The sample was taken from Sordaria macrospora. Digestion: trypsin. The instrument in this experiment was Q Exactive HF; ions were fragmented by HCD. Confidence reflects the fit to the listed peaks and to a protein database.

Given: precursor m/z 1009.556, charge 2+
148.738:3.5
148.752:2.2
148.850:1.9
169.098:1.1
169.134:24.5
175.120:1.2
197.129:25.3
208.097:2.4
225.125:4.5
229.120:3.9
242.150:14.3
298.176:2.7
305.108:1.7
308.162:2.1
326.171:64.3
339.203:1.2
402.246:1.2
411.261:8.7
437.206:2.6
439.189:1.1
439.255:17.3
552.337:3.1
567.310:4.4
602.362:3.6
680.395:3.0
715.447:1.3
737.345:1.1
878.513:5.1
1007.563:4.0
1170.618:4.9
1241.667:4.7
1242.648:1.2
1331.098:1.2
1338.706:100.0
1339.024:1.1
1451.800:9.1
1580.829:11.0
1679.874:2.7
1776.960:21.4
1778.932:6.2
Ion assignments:
- internal-PA, 169.098
- internal-PV-CO, 169.134
- y1, 175.120
- internal-PV, 197.129
- b2-NH3, 225.125
- internal-VE, 229.120
- b2, 242.150
- internal-PVE-H2O, 308.162
- internal-PVE, 326.171
- b3, 339.203
- y3, 402.246
- internal-PVEI, 439.255
- b5, 567.310
- y5, 602.362
- b6, 680.395
- y6, 715.447
- y7, 878.513
- y8, 1007.563
- y9, 1170.618
- y10, 1241.667
- y11, 1338.706
- y12, 1451.800
- y13, 1580.829
- y14, 1679.874
- y15, 1776.960
First choice: LQPVEIPAYEYLSLVQR
Confidence: confident
Chemical formula: C94H148N22O27